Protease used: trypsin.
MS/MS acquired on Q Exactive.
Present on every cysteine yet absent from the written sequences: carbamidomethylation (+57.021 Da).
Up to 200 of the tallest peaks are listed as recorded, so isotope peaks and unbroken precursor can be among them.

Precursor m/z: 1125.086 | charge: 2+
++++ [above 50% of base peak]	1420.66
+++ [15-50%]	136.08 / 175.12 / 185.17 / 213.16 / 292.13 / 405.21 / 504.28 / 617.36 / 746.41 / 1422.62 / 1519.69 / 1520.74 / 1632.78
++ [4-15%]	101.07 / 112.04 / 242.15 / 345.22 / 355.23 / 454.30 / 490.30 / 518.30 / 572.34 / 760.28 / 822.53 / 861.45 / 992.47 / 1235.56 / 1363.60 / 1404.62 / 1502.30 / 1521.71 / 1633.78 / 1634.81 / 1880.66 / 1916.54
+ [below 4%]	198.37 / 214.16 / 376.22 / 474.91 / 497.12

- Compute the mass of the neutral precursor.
  Result 2248.157 Da; calc: (m/z − 1.00728) × 2.

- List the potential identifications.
  1. VIYQLIVGQNEMDTNSVAVR [99%]

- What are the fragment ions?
  * 1420.66 = y13
* 292.13 = internal YQ
* 405.21 = internal IYQ
* 1519.69 = y14
* 213.16 = b2
* 746.41 = y7
* 504.28 = b4
* 617.36 = b5
* 136.08 = immonium Y
* 1632.78 = y15
* 175.12 = y1
* 185.17 = a2
* 518.30 = internal IYQL
* 992.47 = y9
* 1363.60 = y12
* 1235.56 = y11
* 345.22 = y3
* 1633.78 = y15 M+1
* 355.23 = internal QLI
* 861.45 = y8
* 101.07 = immonium Q
* 454.30 = internal QLIV
* 376.22 = b3

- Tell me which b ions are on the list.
  b2, b3, b4 and b5.

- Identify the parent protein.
  Threonine--tRNA ligase (thrS, S5ZK57, Treponema pedis), residues 515 to 534.

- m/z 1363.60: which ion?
  For m/z 1363.60, the assignment is y12: the last 12 residues (QNEMDTNSVAVR), charge 1+.

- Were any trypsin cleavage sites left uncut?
  There are none.